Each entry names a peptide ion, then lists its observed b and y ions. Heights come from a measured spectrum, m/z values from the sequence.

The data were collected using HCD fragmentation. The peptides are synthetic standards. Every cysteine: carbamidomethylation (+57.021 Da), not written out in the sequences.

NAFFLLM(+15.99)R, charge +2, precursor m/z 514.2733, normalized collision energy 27
175.119; 6 (y1) / 186.087; 52 (b2) / 322.154; 9 (y2) / 333.156; 55 (b3) / 348.199; 5 (y5^2) /
421.733; 14 (y6^2) / 435.238; 28 (y3) / 480.224; 4 (b4) / 548.323; 57 (y4) / 593.308; 2 (b5) /
695.391; 100 (y5) / 842.459; 86 (y6) / 913.496; 4 (y7)

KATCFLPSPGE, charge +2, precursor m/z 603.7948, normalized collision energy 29
148.060; 9 (y1) / 200.139; 2 (b2) / 205.082; 3 (y2) / 301.187; 1 (b3) / 302.135; 100 (y3) /
361.189; 1 (b6^2) / 389.167; 6 (y4) / 461.218; 2 (b4) / 486.219; 18 (y5) / 599.304; 5 (y6) /
608.286; 6 (b5) / 721.370; 27 (b6) / 818.423; 3 (b7) / 905.455; 39 (b8) / 1059.529; 3 (b10)

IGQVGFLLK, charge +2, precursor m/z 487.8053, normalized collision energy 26
147.113; 15 (y1) / 171.113; 18 (b2) / 260.197; 15 (y2) / 299.171; 42 (b3) / 373.281; 14 (y3) /
398.240; 8 (b4) / 402.753; 10 (y7^2) / 431.263; 5 (y8^2) / 520.349; 6 (y4) / 577.371; 63 (y5) /
602.330; 4 (b6) / 676.439; 53 (y6) / 715.414; 5 (b7) / 804.498; 16 (y7) / 828.498; 2 (b8) /
861.519; 100 (y8)

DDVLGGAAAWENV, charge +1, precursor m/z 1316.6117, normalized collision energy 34
231.061; 7 (b2) / 232.129; 28 (y2) / 330.130; 76 (b3) / 361.172; 12 (y3) / 443.214; 28 (b4) /
500.235; 13 (b5) / 547.251; 20 (y4) / 557.257; 25 (b6) / 618.288; 4 (y5) / 628.294; 79 (b7) /
689.325; 5 (y6) / 699.331; 100 (b8) / 770.368; 61 (b9) / 956.447; 19 (b10) / 1085.490; 14 (b11)

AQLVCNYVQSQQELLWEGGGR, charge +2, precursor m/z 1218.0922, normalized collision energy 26
175.119; 3 (y1) / 200.103; 31 (b2) / 289.162; 12 (y3) / 313.187; 52 (b3) / 346.183; 68 (y4) /
412.255; 20 (b4) / 475.226; 67 (y5) / 572.286; 5 (b5) / 661.305; 100 (y6) / 686.329; 8 (b6) /
774.389; 56 (y7) / 849.392; 30 (b7) / 887.473; 28 (y8) / 948.461; 23 (b8) / 1012.468; 4 (y17^2) /
1016.516; 22 (y9) / 1076.519; 13 (b9) / 1118.544; 9 (y19^2) / 1144.575; 32 (y10) / 1272.633; 23 (y11) /
1359.665; 76 (y12) / 1487.724; 86 (y13) / 1548.711; 8 (b13) / 1586.792; 54 (y14) / 1661.795; 5 (b14) /
1749.855; 13 (y15) / 1774.879; 5 (b15) / 1863.898; 14 (y16)

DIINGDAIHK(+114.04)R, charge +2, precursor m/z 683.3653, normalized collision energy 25
175.119; 8 (y1) / 229.118; 60 (b2) / 342.202; 15 (b3) / 417.257; 15 (y2) / 455.746; 34 (y7^2) /
512.768; 8 (y8^2) / 513.267; 100 (b5) / 554.316; 33 (y3) / 569.310; 16 (y9^2) / 625.852; 5 (y10^2) /
667.400; 14 (y4) / 738.437; 19 (y5) / 853.464; 15 (y6) / 910.485; 36 (y7) / 1024.528; 13 (y8) /
1137.612; 3 (y9)

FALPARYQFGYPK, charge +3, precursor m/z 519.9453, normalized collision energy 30
147.113; 3 (y1) / 219.113; 37 (b2) / 244.166; 32 (y2) / 332.197; 3 (b3) / 407.229; 2 (y3) /
464.250; 2 (y4) / 529.775; 2 (y8^2) / 565.293; 5 (y9^2) / 611.319; 2 (y5) / 613.819; 100 (y10^2) /
670.362; 33 (y11^2) / 705.880; 17 (y12^2)